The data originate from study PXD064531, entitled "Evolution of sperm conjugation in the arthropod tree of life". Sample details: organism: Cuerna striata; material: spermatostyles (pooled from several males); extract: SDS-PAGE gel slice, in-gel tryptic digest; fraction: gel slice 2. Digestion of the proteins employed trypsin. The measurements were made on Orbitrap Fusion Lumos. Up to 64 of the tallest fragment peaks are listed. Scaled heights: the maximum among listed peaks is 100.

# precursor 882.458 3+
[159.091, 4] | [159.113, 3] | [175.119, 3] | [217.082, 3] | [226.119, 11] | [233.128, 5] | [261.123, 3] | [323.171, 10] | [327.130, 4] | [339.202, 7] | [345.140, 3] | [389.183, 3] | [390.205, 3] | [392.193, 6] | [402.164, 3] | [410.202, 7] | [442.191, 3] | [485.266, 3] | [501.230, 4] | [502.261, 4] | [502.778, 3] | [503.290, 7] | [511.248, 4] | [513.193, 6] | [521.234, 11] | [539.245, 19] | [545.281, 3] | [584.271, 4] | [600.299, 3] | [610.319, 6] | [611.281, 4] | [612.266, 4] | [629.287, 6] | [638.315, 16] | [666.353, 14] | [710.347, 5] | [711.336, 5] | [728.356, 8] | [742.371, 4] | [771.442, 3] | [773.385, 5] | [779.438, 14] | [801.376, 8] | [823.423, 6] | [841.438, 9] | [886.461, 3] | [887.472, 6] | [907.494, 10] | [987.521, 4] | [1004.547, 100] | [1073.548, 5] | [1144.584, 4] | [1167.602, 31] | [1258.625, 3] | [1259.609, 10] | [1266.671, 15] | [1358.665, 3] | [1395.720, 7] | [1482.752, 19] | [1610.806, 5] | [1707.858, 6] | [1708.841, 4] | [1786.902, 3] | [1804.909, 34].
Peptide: QDTQGVVLPPQSEVYPQLYINTR
Confidence in the match: 0.99
Modified residues: none
Formula: C118H185N31O38
Monoisotopic mass: 2644.3497 Da
Ion assignments:
y(1) 175.119
int(DT) 217.082
int(PQ) 226.119
int(YP-CO) 233.128
int(YP) 261.123
int(PPQ) 323.171
b(3)-H2O 327.130
int(PQL) 339.202
b(3) 345.140
int(YPQ) 389.183
y(3) 390.205
int(PPQS) 410.202
int(PQSE) 442.191
int(YPQL) 502.261
y(8) 2+ 502.778
y(4) 503.290
b(5)-NH3 513.193
int(PPQSE) 539.245
b(6)-H2O 611.281
b(6)-NH3 612.266
b(6) 629.287
int(PPQSEV) 638.315
y(5) 666.353
b(7)-H2O 710.347
b(7)-NH3 711.336
b(7) 728.356
y(6) 779.438
b(8)-H2O 823.423
b(8) 841.438
y(7) 907.494
y(8)-NH3 987.521
y(8) 1004.547
y(9) 1167.602
y(10) 1266.671
y(11) 1395.720
y(12) 1482.752
y(13) 1610.806
y(14) 1707.858
y(15)-H2O 1786.902
y(15) 1804.909